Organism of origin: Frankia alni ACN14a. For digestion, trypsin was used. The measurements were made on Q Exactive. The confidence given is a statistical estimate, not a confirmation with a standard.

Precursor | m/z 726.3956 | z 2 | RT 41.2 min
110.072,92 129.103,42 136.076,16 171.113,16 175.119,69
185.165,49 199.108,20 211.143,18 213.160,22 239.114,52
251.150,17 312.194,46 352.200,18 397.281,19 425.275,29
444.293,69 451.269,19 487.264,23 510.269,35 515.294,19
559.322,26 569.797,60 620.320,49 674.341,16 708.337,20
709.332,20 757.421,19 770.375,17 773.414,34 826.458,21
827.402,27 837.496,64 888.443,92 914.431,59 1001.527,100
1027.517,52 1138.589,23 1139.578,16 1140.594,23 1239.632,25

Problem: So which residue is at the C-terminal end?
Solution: R, that is, arginine.

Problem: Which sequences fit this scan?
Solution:
1) IVTHLDVDDVGIR (high)

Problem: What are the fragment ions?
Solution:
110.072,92[Imm-H] 129.103,42[n/a] 136.076,16[n/a] 171.113,16[int(GI)] 175.119,69[y1]
185.165,49[a2] 199.108,20[n/a] 211.143,18[n/a] 213.160,22[b2] 239.114,52[int(TH)]
251.150,17[int(HL)] 312.194,46[n/a] 352.200,18[int(THL)] 397.281,19[n/a] 425.275,29[n/a]
444.293,69[y4] 451.269,19[b4] 487.264,23[n/a] 510.269,35[n/a] 515.294,19[n/a]
559.322,26[y5] 569.797,60[y10 2+] 620.320,49[y11 2+] 674.341,16[y6] 708.337,20[n/a]
709.332,20[n/a] 757.421,19[n/a] 770.375,17[n/a] 773.414,34[y7] 826.458,21[n/a]
827.402,27[n/a] 837.496,64[n/a] 888.443,92[y8] 914.431,59[n/a] 1001.527,100[y9]
1027.517,52[n/a] 1138.589,23[y10] 1139.578,16[n/a] 1140.594,23[n/a] 1239.632,25[y11]